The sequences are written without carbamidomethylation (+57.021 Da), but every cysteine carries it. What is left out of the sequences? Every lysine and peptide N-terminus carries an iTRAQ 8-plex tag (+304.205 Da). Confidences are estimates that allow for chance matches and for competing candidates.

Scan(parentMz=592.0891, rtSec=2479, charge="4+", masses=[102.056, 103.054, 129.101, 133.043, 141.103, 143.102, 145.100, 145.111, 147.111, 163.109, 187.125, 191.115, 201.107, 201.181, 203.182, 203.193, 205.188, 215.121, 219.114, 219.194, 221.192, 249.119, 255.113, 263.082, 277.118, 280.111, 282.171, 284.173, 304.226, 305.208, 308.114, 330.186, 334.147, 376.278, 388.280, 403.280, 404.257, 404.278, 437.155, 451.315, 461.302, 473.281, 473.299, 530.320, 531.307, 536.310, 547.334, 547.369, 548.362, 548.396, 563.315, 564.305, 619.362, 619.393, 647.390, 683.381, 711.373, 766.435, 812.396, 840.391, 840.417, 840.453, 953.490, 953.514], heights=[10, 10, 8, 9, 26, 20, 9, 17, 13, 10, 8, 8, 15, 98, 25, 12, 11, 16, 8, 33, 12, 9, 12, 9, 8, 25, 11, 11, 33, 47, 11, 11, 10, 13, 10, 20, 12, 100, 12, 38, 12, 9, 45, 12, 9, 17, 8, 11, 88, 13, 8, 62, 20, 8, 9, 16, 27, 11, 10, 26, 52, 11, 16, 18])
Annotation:
- 133.04: imm C(cam)
- 305.21: intact tag
- 376.28: a1+
- 404.28: b1+
- 451.32: y1+
- 536.31: a2+
- 548.36: y2+
- 564.31: b2+
- 683.38: a3+
- 711.37: b3+
- 766.44: internal FADK
- 840.42: b4+
- 953.51: b5+
Matches: {"VCFELFADKVPK": "confident, 99%"}
PTMs: only the fixed ones; Theoretical neutral mass: 2364.3644 Da; Precursor error: -15.6 ppm; Neutral mass: 2364.327 Da; Order not shown by the fragments: F6-V10

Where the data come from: Material from Rattus norvegicus was analysed. Experimental condition: strain: Sprague-Dawley; material: whole brain tissue; time: 24 h after surgery; mixed groups: cecal ligation and puncture sepsis and sham surgery. The protease used was trypsin. Acquired on TripleTOF 5600.